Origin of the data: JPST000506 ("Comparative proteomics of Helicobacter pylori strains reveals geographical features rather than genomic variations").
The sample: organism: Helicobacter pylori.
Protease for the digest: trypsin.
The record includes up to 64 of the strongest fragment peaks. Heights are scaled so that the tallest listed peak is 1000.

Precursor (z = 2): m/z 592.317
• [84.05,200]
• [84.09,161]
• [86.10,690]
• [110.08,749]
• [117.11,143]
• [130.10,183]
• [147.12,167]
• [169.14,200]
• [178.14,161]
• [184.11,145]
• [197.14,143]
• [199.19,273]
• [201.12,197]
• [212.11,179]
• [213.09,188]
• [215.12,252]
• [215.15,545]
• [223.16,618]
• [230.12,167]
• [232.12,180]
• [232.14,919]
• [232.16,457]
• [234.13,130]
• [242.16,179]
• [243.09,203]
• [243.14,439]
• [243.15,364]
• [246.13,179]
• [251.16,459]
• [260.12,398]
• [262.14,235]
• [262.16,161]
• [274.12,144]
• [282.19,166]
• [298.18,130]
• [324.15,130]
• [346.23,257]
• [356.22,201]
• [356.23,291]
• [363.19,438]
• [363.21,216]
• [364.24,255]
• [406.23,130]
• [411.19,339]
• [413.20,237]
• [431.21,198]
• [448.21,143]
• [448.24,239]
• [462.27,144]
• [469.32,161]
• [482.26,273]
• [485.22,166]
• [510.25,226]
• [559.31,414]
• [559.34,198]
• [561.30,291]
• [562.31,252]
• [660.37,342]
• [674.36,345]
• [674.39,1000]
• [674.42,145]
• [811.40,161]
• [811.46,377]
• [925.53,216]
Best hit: VC(+57.02)LHLITDGR
Est. probability: 0.99
Elemental formula: C50H86N16O15S; Bond coverage: 5 of 9; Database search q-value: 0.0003; Organism: Helicobacter pylori; Observed mass: 1182.619 Da
Ions assigned:
232.14,y2
406.23,y7 2+
448.21,y4
482.26,a4
510.25,b4
561.30,y5
674.39,y6